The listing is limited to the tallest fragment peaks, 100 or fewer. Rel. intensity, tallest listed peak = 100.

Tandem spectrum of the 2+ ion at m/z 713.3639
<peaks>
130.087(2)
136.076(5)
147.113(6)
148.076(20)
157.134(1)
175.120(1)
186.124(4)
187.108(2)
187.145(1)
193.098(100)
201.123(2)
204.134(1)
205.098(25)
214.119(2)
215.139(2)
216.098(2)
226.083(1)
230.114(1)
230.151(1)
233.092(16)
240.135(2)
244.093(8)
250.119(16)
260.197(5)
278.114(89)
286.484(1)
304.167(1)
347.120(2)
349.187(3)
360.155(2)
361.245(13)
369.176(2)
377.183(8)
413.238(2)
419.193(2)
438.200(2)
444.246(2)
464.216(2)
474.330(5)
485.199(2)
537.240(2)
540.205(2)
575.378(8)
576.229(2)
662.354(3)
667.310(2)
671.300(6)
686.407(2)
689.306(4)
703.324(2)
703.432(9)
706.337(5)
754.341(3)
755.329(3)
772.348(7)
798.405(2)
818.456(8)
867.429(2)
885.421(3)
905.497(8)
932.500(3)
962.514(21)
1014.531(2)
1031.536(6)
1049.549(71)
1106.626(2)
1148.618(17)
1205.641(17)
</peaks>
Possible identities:
#1 [+57.0215]-YGVSGSDQTLTIK (prob. 0.80)
Ion assignments: 130.087: y1-NH3, 136.076: Y immonium, 147.113: y1, 187.108: internal-VS, 187.145: internal-TL-CO, 193.098: a1, 215.139: internal-TL, 216.098: internal-DQ-CO, 230.114: internal-QT, 244.093: internal-DQ, 250.119: a2, 260.197: y2, 278.114: b2, 347.120: internal-SGSD, 349.187: a3, 361.245: y3, 377.183: b3, 444.246: y8-H2O++, 464.216: b4, 474.330: y4, 575.378: y5, 686.407: y6-NH3, 703.432: y6, 818.456: y7, 905.497: y8, 962.514: y9, 1031.536: y10-H2O, 1049.549: y10, 1148.618: y11, 1205.641: y12

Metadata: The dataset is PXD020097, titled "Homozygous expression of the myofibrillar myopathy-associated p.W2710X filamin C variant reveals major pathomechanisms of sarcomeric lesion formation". Organism(s): Mus musculus. The study examines homozygous knock-in mice carrying the myofibrillar myopathy-associated filamin C p.W2711X truncation to uncover mechanisms of sarcomeric lesion formation. Type I and type II fibers were laser-microdissected from soleus muscle of homozygous and wild-type mice and compared by label-free spectral-counting proteomics. Laser microdissection of type I and II soleus fiber sarcoplasm; formic acid lysis, reduction/alkylation, tryptic digestion; ~200 ng peptides on UltiMate 3000 nano LC coupled to Q Exactive, label-free DDA; Mascot search, spectral counting. Sample conditions: material: soleus muscle fiber sarcoplasm, laser-microdissected; extract: tryptic digest. The proteins underwent trypsin digestion. These spectra were measured on Q Exactive.